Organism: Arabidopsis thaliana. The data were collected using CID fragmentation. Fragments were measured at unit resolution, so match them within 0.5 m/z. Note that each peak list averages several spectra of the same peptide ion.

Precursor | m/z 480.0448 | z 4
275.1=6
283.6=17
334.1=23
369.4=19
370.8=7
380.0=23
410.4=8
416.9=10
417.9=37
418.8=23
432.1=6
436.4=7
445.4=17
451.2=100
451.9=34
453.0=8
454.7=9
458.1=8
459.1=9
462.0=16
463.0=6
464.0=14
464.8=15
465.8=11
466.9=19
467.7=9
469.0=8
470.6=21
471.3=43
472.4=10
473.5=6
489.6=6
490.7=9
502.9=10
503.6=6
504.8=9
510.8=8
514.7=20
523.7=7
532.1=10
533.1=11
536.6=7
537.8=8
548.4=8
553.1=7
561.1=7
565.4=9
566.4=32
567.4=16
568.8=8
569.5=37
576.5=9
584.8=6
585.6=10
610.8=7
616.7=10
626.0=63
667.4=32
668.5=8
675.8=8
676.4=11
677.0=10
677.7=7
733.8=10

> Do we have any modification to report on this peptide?
Reportable modification: yes; an iTRAQ 8-plex tag on the N-terminus, an iTRAQ 8-plex tag on K1 and an iTRAQ 8-plex tag on K8.

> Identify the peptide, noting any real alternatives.
[+304.2054]-K[+304.2054]VDWLTDK[+304.2054]
Certainty: near certain, 99%
Competing matches: none

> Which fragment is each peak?
369.4: b1++; 451.2: y1+; 548.4: y2-H2O+; 566.4: y2+; 567.4: y2+ M+1; 569.5: b4++; 626.0: b5++; 667.4: y3+; 668.5: y3+ M+1; 676.4: b6++